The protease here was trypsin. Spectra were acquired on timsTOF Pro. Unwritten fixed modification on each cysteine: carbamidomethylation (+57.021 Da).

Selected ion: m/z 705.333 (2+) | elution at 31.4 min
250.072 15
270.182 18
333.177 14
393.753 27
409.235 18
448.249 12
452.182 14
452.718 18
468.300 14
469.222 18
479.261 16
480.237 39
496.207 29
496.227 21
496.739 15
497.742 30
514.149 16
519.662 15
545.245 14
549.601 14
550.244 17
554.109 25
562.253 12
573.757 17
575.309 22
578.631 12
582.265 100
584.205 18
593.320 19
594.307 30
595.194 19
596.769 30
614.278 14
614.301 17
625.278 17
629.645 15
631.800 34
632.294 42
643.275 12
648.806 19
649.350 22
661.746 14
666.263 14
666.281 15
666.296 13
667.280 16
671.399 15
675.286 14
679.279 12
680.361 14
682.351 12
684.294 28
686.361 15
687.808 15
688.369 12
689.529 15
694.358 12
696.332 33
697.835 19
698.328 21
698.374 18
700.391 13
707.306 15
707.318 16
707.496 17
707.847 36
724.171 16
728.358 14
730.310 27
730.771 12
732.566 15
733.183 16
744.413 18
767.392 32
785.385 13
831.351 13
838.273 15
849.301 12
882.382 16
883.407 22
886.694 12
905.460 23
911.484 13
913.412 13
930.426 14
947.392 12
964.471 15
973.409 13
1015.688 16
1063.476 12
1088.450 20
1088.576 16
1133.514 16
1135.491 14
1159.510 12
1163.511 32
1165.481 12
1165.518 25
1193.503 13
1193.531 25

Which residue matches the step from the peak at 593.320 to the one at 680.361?
The peaks are 87.041 apart, matching serine (S) with residue mass 87.032.

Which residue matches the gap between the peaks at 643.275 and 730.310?
With a residue mass of 87.032, serine (S) matches the gap of 87.035.

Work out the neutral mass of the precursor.
Computed: 1408.651 Da. Method: (m/z − 1.00728) × 2.

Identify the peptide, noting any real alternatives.
FVGDSHSSIFDAK
Match probability: 99%
Other contenders: none

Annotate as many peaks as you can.
  333.177 y3+
  480.237 y4+
  593.320 y5+
  680.361 y6+
  767.392 y7+
  452.718 y8++
  1163.511 y11+
  582.265 y11++
  631.800 y12++
  643.275 b6+
  730.310 b7+
  930.426 b9+
  596.769 b11++
  632.294 b12++
  575.309 y5-H2O+
  545.245 y10-NH3++
  573.757 y11-NH3++
  625.278 b6-H2O+
  696.332 precursor-H2O++

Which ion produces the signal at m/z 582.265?
m/z 582.265 is assigned as y11++, that is, the last 11 residues (GDSHSSIFDAK), charge 2+.

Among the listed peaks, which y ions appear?
y3, y4, y5, y6, y7, y8, y11 and y12.

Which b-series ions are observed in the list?
b6, b7, b9, b11 and b12.